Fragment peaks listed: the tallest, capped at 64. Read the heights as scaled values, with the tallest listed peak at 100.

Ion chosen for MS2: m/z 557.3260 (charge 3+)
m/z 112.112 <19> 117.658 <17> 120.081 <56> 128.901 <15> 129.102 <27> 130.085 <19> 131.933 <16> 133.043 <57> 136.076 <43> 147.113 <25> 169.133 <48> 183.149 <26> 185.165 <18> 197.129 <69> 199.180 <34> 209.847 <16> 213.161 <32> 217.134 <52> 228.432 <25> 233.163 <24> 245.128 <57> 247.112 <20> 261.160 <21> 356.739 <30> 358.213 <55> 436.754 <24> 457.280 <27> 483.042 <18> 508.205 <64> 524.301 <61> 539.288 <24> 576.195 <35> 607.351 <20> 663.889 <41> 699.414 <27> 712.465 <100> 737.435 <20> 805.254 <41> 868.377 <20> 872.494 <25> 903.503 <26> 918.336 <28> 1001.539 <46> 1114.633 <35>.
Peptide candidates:
* VPFLVLEC(cam)PNLKLK [confident, 99%]
Molecular formula: C79H132N18O19S | Intensity explained: 52% | Protein: Oligosaccharyltransferase complex subunit OSTC (Ostc, B0K025) | Protein positions: 7-20 | Species: Rattus norvegicus | Measured neutral mass: 1668.956 Da | Order taken from the database: P9-L13
Fragment matches:
120.081,immonium F
129.102,y1-H2O
130.085,y1-NH3
133.043,immonium C(cam)
147.113,y1
169.133,a2
197.129,b2
356.739,y6(2+)
358.213,internal PFL
436.754,y7(2+)
457.280,b4
524.301,y13(3+)
607.351,y10(2+)
663.889,y11(2+)
712.465,y6
737.435,y12(2+)
872.494,y7
1001.539,y8
1114.633,y9

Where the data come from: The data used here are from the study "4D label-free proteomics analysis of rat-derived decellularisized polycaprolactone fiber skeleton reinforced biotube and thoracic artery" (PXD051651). Sample origin: Rattus norvegicus. Proteolysis was carried out with trypsin. MS/MS on Orbitrap Fusion, fragmentation by HCD.